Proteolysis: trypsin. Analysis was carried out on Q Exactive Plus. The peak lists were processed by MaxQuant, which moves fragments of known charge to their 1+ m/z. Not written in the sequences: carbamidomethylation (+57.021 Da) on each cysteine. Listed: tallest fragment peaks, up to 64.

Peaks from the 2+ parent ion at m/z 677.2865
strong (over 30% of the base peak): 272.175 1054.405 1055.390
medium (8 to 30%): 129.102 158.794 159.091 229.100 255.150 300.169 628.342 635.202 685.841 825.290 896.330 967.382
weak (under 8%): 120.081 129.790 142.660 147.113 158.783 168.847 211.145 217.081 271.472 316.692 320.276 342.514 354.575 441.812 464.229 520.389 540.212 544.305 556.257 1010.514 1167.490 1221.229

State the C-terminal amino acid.
R, that is, arginine.

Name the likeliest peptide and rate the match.
1. WLSAASDCCQR | 0.99

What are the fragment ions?
825.290 is y6 | 896.330 is y7 | 967.382 is y8 | 1054.405 is y9 | 1167.490 is y10 | 300.169 is b2 | 272.175 is a2 | 159.091 is Imm-W

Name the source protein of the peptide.
Isoform 2 of Band 4.1-like protein 5 (EPB41L5, Q9HCM4-2), residues 446 to 456.

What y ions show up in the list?
y6, y7, y8, y9 and y10.

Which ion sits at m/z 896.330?
The ion y7 gives the peak at m/z 896.330; it corresponds to the last 7 residues (ASDCCQR), charge 1+.